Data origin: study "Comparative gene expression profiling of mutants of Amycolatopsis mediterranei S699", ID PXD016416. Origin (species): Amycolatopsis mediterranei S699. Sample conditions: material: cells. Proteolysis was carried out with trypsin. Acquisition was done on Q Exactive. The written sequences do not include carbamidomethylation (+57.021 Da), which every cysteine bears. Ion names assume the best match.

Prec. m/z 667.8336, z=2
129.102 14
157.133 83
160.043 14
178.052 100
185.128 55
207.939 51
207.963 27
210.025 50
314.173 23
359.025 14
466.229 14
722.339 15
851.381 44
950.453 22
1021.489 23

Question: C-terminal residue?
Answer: Lysine (K)

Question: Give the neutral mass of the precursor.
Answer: Applying (m/z − 1.00728) × 2 yields 1333.653 Da.

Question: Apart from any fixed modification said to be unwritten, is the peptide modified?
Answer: None to report.

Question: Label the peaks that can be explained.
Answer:
m/z 129.102: y1-H2O
m/z 157.133: a2
m/z 185.128: b2
m/z 314.173: b3
m/z 466.229: y4
m/z 722.339: y6
m/z 851.381: y7
m/z 950.453: y8
m/z 1021.489: y9

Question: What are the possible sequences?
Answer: ALEAVEQQDFGK - 99%

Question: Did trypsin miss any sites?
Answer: None were missed.